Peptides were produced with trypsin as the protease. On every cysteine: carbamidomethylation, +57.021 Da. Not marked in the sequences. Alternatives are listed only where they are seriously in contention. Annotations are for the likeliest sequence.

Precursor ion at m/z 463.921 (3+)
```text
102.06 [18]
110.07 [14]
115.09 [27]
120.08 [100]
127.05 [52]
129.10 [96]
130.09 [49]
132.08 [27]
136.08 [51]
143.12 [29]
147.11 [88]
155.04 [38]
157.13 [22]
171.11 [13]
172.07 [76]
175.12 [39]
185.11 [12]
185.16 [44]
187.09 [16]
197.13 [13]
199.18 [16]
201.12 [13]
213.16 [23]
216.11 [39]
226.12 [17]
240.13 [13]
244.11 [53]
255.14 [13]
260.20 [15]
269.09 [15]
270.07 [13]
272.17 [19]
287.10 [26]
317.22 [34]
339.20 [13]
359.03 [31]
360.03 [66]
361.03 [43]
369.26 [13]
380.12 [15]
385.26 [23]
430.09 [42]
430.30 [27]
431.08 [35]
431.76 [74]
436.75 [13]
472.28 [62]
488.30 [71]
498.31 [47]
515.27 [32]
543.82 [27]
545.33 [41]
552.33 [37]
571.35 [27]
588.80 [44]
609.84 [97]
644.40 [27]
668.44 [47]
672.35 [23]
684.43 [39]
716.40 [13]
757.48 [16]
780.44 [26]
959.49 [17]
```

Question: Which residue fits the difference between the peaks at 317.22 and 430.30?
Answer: The separation is 113.08, consistent with leucine or isoleucine (L/I) at residue mass 113.08.

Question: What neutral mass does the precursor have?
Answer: The calculation (m/z − 1.00728) × 3 returns 1388.741 Da.

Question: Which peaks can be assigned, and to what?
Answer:
mz,ion
102.06,immonium E
120.08,immonium F
129.10,y1-H2O+
130.09,y1-NH3+
147.11,y1+
155.04,b2-NH3+
172.07,b2+
260.20,y2+
269.09,b3-H2O+
270.07,b3-NH3+
287.10,b3+
317.22,y3+
430.30,y4+
431.76,y7++
488.30,y8++
543.82,y9-NH3++
552.33,y9++
609.84,y10++

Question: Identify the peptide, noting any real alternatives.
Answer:
1. GNDQIRFELGIK	0.99

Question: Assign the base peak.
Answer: The peak at m/z 120.08 is assigned to immonium F, which represents the immonium ion of phenylalanine.

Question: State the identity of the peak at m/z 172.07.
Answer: At m/z 172.07 the ion is b2+, which denotes the first 2 residues (GN), charge 1+.